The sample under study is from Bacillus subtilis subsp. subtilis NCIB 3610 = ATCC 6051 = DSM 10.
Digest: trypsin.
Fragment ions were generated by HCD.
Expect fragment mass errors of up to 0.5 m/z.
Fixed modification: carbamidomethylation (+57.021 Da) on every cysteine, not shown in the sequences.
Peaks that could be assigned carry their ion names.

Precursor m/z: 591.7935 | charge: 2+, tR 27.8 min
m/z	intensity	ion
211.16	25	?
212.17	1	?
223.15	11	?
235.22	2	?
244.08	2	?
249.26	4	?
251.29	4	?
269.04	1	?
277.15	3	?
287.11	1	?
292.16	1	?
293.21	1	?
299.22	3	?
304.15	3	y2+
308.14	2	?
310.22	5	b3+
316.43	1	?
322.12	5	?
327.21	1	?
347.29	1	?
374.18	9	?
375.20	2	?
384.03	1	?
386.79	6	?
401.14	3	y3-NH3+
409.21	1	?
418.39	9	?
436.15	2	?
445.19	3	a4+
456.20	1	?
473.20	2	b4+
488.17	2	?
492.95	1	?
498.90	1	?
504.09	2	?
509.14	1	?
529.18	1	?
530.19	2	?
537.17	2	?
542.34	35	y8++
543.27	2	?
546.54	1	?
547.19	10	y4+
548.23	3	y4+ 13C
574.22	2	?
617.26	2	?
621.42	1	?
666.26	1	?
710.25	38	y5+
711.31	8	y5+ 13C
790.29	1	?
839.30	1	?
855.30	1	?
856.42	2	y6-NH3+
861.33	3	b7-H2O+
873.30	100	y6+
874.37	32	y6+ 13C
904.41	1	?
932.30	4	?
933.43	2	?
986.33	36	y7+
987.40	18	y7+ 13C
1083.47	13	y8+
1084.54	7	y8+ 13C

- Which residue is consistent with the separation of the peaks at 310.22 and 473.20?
  The residue matching the gap of 162.98 is tyrosine (Y), residue mass 163.06.

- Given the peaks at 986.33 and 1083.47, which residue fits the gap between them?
  The spacing comes out at 97.14. That corresponds to proline (P), residue mass 97.05.

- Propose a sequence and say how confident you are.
  VPIYYENER - 0.99

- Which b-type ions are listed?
  b3 and b4.

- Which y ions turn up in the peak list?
  y2, y4, y5, y6, y7 and y8.

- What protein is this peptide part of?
  D-alanyl-D-alanine carboxypeptidase DacB (dacB, P35150), residues 347 to 355.

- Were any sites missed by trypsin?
  There are none.